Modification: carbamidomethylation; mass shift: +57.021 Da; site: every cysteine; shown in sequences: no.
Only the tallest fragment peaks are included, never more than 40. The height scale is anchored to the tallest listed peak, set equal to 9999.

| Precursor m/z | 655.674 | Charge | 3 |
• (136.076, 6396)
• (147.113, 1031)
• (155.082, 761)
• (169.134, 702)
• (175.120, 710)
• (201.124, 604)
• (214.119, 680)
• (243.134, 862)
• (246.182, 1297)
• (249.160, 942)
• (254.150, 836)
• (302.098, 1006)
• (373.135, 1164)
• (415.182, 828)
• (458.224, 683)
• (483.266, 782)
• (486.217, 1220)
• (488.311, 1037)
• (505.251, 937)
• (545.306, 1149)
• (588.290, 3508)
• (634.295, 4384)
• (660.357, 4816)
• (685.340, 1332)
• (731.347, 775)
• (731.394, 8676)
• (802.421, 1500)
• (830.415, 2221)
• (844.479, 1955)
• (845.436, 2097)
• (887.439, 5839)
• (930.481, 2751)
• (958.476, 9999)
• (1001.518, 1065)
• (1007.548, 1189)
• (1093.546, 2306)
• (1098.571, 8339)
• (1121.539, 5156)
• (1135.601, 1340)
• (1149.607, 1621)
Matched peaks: {"y1 +K": 147.113, "y2 +V": 246.182, "y4 +EI": 488.311, "y6 +GD": 660.357, "y7 +A": 731.394, "y8 +L": 844.479, "y9 +Y": 1007.548, "y11 +GA": 1135.601, "b4": 505.251, "b5 +T(fo)": 634.295, "b6 +P": 731.347, "b7 +V": 830.415, "b8 +G": 887.439, "b9 +A": 958.476, "b10 +Y": 1121.539, "a7": 802.421, "a9": 930.481, "a10": 1093.546, "int. EI": 243.134, "int. PVG": 254.150, "int. GDE": 302.098, "int. AGDE": 373.135, "int. GDEI": 415.182, "Imm-Y": 136.076}
Putative peptide: RGQYT(fo)PVGAYLAGDEIVK (fair, 80%); or (fo)-RGQYTPVGAYLAGDEIVK (speculative, 5%)
Protein match: Pyruvate carboxylase (SMACR_05967, A0A8S8ZUM7)

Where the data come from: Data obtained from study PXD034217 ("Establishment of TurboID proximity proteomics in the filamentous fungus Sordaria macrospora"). Species sampled: Sordaria macrospora. Experimental condition: material: mycelium; medium: Sordaria Westergaard's medium with 50 nM biotin and 40 mg/L arginine; time: 4 days growth; treatment: biotin boost 10 µM, 30 min; extract: biotin affinity purification (Strep-Tactin). Digestion was done with trypsin. Mass spectrometer: Q Exactive HF. Fragment m/z values are singly charged equivalents where a charge could be assigned, and as recorded otherwise.